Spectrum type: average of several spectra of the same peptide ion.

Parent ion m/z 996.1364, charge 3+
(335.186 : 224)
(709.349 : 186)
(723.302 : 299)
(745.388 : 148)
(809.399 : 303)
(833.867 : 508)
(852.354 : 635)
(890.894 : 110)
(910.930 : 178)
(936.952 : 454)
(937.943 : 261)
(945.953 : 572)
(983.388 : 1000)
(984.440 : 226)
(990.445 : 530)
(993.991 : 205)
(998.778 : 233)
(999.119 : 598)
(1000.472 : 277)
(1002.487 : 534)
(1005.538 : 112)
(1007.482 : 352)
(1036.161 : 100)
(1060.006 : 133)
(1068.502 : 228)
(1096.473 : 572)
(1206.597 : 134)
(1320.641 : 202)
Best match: GEVVDGNHLVSVNPVTDSAIMEDDSASTK
Confidence in the match: strong, 90%
Molecular formula: C123H200N34O50S
Matched intensity: 69%
Bond coverage: 9 of 28
Residues the ladder does not order: G1-V12, V15-T16, D17-A19, D23-A26, S27-K29
Fragment ions:
(335.186 : 224) y3
(709.349 : 186) b14++
(723.302 : 299) y7
(745.388 : 148) ?
(809.399 : 303) b16++
(833.867 : 508) y16++
(852.354 : 635) y8
(890.894 : 110) y17++
(910.930 : 178) ?
(936.952 : 454) b19-H2O++
(937.943 : 261) ?
(945.953 : 572) b19++
(983.388 : 1000) y9
(984.440 : 226) ?
(990.445 : 530) precursor-NH3+++
(993.991 : 205) b20-NH3++
(998.778 : 233) ?
(999.119 : 598) ?
(1000.472 : 277) ?
(1002.487 : 534) b20++
(1005.538 : 112) ?
(1007.482 : 352) ?
(1036.161 : 100) ?
(1060.006 : 133) ?
(1068.502 : 228) ?
(1096.473 : 572) y10
(1206.597 : 134) b12
(1320.641 : 202) b13

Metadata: Sample species: Zea mays. Peptides were fragmented with CID.